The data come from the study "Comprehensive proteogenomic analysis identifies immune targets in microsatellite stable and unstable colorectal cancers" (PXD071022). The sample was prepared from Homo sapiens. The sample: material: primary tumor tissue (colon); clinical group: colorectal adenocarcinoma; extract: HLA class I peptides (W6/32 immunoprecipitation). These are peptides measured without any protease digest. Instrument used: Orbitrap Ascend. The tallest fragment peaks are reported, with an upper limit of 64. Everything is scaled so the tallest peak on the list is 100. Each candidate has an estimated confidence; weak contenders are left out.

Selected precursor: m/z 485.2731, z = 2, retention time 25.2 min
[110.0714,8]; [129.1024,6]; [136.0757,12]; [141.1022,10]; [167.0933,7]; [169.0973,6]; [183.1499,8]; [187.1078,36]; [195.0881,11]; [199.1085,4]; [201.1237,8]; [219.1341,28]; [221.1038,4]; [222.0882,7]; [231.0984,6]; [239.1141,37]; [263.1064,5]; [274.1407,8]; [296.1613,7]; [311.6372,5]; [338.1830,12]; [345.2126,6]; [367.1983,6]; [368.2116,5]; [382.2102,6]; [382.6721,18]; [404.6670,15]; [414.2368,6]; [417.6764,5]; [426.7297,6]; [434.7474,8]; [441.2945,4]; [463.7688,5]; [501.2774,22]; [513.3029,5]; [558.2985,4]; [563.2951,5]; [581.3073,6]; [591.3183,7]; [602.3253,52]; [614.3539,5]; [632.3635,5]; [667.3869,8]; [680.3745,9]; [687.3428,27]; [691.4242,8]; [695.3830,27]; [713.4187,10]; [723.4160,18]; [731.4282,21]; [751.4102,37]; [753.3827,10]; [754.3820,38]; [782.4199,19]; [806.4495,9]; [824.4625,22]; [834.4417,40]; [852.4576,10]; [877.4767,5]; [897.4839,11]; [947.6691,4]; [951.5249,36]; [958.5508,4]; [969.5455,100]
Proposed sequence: THVKDVATV - 99%
Modifications: none
Chemical formula: C42H72N12O14
Theoretical neutral mass: 968.5291 Da
Mass error: +2.6 ppm
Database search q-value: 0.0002
Protein match: Methionine adenosyltransferase 2 subunit beta (MAT2B, Q9NZL9)
Taxon: Homo sapiens
Measured neutral mass: 968.532 Da
Labelled peaks:
[110.0714,8] immonium H; [129.1024,6] unassigned; [136.0757,12] unassigned; [141.1022,10] unassigned; [167.0933,7] unassigned; [169.0973,6] unassigned; [183.1499,8] unassigned; [187.1078,36] unassigned; [195.0881,11] unassigned; [199.1085,4] unassigned; [201.1237,8] y2-18; [219.1341,28] y2; [221.1038,4] b2-18; [222.0882,7] unassigned; [231.0984,6] unassigned; [239.1141,37] b2; [263.1064,5] unassigned; [274.1407,8] unassigned; [296.1613,7] unassigned; [311.6372,5] unassigned; [338.1830,12] b3; [345.2126,6] unassigned; [367.1983,6] b7-18^2+; [368.2116,5] unassigned; [382.2102,6] unassigned; [382.6721,18] unassigned; [404.6670,15] unassigned; [414.2368,6] int KDVA; [417.6764,5] unassigned; [426.7297,6] b8^2+; [434.7474,8] y8^2+; [441.2945,4] unassigned; [463.7688,5] unassigned; [501.2774,22] unassigned; [513.3029,5] unassigned; [558.2985,4] unassigned; [563.2951,5] b5-18; [581.3073,6] b5; [591.3183,7] unassigned; [602.3253,52] unassigned; [614.3539,5] y6-18; [632.3635,5] y6; [667.3869,8] unassigned; [680.3745,9] b6; [687.3428,27] unassigned; [691.4242,8] unassigned; [695.3830,27] unassigned; [713.4187,10] y7-18; [723.4160,18] a7; [731.4282,21] y7; [751.4102,37] b7; [753.3827,10] unassigned; [754.3820,38] unassigned; [782.4199,19] unassigned; [806.4495,9] unassigned; [824.4625,22] a8; [834.4417,40] b8-18; [852.4576,10] b8; [877.4767,5] unassigned; [897.4839,11] unassigned; [947.6691,4] unassigned; [951.5249,36] unassigned; [958.5508,4] unassigned; [969.5455,100] unassigned